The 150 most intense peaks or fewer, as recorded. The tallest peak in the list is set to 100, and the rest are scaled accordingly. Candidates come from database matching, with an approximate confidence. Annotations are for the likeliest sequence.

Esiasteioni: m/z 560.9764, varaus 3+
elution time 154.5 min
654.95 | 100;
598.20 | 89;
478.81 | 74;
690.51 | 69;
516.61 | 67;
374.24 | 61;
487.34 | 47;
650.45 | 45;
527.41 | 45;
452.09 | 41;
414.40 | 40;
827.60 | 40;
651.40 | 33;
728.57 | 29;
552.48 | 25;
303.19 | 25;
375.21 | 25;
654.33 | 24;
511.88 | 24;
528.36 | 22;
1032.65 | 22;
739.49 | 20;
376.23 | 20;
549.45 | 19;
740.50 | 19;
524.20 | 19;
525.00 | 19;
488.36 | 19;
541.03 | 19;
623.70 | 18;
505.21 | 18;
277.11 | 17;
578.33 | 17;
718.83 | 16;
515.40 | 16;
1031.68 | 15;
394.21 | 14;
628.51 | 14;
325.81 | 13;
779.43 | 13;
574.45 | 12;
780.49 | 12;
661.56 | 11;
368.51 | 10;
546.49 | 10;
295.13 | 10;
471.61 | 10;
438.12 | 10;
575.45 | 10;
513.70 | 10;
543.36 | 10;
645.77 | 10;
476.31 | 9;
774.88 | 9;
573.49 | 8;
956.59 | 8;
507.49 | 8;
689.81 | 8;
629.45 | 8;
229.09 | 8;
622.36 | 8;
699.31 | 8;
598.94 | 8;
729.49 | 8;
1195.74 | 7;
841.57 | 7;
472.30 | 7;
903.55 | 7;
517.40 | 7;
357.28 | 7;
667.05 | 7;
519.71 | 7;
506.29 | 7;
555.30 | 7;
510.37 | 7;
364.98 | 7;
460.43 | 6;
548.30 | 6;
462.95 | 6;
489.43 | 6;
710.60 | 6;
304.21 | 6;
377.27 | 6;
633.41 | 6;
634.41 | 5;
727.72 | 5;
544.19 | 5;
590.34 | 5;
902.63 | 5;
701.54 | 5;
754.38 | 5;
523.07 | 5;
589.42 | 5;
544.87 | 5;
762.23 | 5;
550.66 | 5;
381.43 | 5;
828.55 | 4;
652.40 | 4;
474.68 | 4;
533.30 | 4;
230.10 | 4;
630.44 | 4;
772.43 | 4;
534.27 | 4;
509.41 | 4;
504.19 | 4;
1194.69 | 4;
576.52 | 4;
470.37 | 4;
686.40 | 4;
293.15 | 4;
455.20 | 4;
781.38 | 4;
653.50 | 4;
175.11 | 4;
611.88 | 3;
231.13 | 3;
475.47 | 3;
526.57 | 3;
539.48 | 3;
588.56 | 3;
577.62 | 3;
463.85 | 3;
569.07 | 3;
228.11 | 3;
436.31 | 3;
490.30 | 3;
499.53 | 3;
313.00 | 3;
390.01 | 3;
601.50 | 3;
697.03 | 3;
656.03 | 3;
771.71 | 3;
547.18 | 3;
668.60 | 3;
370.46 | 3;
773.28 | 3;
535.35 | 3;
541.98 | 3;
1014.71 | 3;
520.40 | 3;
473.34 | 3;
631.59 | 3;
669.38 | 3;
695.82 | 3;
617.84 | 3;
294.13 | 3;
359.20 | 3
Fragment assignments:
175.11 y1 +R
303.19 y2 +Q
374.24 y3 +A
487.34 y4 +L
650.45 y5 +Y
325.81 y5^2
779.43 y6 +E
414.40 b2 +(+229.16)-LA
527.41 b3 +L
739.49 b5 +PD
902.63 b6 +Y
452.09 b6^2
1031.68 b7 +E
516.61 b7^2
1194.69 b8 +Y
598.20 b8^2
654.33 b9^2 +L
689.81 b10^2 +A
509.41 b3-H2O
507.49 b7-H2O^2
488.36 y4 isotope
Putative peptide: (+229.16)-LALPDYEYLAQR - 0.99
Error: -0.7 ppm
Explained intensity: 32%
Cleavages seen: 9 of 11
Protein: Centriolar satellite-associated tubulin polyglutamylase complex regulator 1 (CSTPP1, Q9H6J7)
Protein positions: 7-18
Observed mass: 1679.907 Da

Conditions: The specimen is from Homo sapiens. Sample details: run type: fraction series; strain: Jurkat; material: cells; health: T-cell acute lymphoblastic leukemia cell line; time: 4 hours; tmt channels: vehicle (DMSO) x3, ALV1 1 µM, ALV2 1 µM; fraction: 17. The proteins were cleaved with trypsin. For these measurements the instrument was Orbitrap Fusion Lumos and fragmentation was done by CID. Fragment masses are of low resolution, good to about 0.5 m/z.